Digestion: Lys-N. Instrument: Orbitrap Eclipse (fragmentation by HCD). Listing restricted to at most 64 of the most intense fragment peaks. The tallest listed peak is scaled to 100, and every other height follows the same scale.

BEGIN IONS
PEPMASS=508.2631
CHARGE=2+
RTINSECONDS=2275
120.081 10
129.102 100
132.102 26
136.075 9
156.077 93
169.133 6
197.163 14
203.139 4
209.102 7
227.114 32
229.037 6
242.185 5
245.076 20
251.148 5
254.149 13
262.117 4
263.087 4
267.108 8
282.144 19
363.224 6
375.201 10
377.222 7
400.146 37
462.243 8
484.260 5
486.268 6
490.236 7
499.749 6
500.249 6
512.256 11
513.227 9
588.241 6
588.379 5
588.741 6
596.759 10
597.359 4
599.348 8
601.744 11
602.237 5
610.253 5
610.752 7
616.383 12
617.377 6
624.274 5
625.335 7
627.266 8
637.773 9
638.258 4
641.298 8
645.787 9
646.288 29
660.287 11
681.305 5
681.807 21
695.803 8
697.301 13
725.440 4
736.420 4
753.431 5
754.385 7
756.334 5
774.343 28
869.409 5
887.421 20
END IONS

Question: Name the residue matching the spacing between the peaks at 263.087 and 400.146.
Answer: With a residue mass of 137.059, histidine (H) matches the gap of 137.059.

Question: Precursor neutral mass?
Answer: A neutral mass of 1014.512 Da follows from (m/z − 1.00728) × 2.

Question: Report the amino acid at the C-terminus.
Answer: D = aspartate.

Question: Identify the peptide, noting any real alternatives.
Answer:
1) KLFNIHED - 99%

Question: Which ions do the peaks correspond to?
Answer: 120.081: imm(F); 242.185: b2; 245.076: y2-H2O; 263.087: y2; 375.201: internal-LFN; 377.222: b6++; 400.146: y3; 486.268: b4-NH3; 499.749: p-NH3++; 500.249: p-NH3++ isotope; 512.256: internal-FNIH; 513.227: y4; 599.348: b5-NH3; 610.253: y5-NH3; 616.383: b5; 627.266: y5; 725.440: a6; 736.420: b6-NH3; 753.431: b6; 756.334: y6-H2O; 774.343: y6; 869.409: y7-H2O; 887.421: y7

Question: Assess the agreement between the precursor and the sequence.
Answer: Calculation gives m/z 508.2640, hence an error of -1.8 ppm.

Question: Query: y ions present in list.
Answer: y2, y3, y4, y5, y6 and y7.